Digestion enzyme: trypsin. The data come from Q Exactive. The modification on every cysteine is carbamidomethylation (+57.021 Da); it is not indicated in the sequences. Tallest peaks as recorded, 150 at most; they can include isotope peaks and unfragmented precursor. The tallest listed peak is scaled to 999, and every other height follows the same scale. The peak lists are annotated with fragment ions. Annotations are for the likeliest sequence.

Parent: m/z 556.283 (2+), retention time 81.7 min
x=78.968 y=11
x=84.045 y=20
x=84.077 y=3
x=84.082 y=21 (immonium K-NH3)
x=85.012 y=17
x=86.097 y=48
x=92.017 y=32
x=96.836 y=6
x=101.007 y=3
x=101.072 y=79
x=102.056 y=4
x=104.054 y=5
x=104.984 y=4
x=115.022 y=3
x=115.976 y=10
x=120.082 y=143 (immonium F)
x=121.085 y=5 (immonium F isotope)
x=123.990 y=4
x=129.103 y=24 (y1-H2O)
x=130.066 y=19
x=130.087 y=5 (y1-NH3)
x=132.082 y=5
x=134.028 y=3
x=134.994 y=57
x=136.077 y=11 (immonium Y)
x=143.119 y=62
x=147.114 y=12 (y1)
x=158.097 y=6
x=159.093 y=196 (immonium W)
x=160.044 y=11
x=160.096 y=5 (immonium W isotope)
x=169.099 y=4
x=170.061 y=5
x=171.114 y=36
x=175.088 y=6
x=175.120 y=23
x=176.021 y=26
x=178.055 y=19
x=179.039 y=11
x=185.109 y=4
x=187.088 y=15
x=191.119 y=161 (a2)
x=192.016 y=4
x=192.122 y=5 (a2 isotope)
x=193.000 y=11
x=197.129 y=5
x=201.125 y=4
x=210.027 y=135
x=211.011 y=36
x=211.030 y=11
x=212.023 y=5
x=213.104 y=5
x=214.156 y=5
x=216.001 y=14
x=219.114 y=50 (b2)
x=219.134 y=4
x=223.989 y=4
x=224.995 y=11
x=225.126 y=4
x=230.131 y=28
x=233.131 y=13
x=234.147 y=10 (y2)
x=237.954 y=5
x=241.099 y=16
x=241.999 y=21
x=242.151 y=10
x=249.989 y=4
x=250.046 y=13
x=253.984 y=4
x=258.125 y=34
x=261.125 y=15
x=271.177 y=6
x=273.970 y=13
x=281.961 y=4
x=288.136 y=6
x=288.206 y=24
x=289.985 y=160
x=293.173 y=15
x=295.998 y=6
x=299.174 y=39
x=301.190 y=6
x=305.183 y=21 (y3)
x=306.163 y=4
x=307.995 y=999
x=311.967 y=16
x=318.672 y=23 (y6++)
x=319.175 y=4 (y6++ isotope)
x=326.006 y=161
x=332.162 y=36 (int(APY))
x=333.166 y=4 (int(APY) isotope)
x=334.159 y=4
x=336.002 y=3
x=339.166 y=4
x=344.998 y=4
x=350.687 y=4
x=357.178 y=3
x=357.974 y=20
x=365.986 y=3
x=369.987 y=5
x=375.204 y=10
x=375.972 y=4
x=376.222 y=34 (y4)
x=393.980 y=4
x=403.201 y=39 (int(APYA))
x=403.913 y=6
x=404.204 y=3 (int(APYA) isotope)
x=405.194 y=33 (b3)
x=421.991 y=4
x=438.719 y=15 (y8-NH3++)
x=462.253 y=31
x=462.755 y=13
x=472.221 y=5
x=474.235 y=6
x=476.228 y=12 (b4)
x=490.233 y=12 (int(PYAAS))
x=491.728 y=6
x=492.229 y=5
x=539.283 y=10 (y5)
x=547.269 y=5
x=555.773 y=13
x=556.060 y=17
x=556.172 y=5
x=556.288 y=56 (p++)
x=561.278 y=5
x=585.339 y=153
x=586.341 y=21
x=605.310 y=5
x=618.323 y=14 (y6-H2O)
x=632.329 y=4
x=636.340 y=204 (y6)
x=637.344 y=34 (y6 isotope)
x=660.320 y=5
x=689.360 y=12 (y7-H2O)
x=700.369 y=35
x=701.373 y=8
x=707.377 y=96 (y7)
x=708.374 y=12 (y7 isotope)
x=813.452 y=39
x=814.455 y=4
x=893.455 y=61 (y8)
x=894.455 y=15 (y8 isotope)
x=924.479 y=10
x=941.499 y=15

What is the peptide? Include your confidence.
AFWAPYAASK [near certain, 99%]

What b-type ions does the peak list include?
b2, b3 and b4.

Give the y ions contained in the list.
y1, y2, y3, y4, y5, y6, y7 and y8.